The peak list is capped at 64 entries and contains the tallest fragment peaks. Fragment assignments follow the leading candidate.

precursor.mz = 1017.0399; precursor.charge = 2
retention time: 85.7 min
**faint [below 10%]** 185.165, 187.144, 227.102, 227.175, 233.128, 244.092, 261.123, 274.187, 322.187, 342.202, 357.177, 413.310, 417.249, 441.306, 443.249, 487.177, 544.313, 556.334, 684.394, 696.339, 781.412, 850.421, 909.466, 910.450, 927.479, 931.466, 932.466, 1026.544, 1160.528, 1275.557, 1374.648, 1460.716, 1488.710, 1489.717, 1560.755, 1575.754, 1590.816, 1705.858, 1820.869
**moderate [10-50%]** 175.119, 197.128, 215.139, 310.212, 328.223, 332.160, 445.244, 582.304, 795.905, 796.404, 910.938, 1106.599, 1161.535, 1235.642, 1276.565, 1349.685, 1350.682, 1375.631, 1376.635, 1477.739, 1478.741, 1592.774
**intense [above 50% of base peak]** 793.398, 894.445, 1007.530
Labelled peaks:
ion	m/z
y1	175.119
a2	187.144
b2-H2O	197.128
b2	215.139
LL internal	227.175
PY-CO internal	233.128
DQ internal	244.092
PY internal	261.123
b3-H2O	310.212
y2	322.187
b3	328.223
LLD internal	342.202
LDQ internal	357.177
a4	413.310
b4	441.306
TLLD internal	443.249
DQNE internal	487.177
b5	556.334
y4	582.304
b6	684.394
y5	696.339
b7-NH3	781.412
y6	793.398
y7	894.445
b8-H2O	909.466
b8-NH3	910.450
b8	927.479
y8	1007.530
b9	1026.544
y9	1106.599
y10	1235.642
y11	1349.685
y11 iso1	1350.682
y12-NH3	1460.716
y12	1477.739
y12 iso1	1478.741
y13-NH3	1575.754
y13	1592.774
y14	1705.858
Proposed peptide: LTLLDQNEVITPNPYFR
Match confidence: high, 99%
Mods: none
Calculated mass: 2032.0629 Da
Precursor error: +1.1 ppm
Explained intensity: 74%
Order not fixed by the main ion series: L1-T2, P14-Y15

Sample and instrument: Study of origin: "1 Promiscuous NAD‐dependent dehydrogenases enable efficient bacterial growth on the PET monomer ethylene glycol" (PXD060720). Organism of origin: Paracoccus denitrificans SD1. Sample details: material: cells. Peptides were generated by digestion with trypsin. Mass spectrometer: Orbitrap Exploris 480. Fragmentation method: HCD.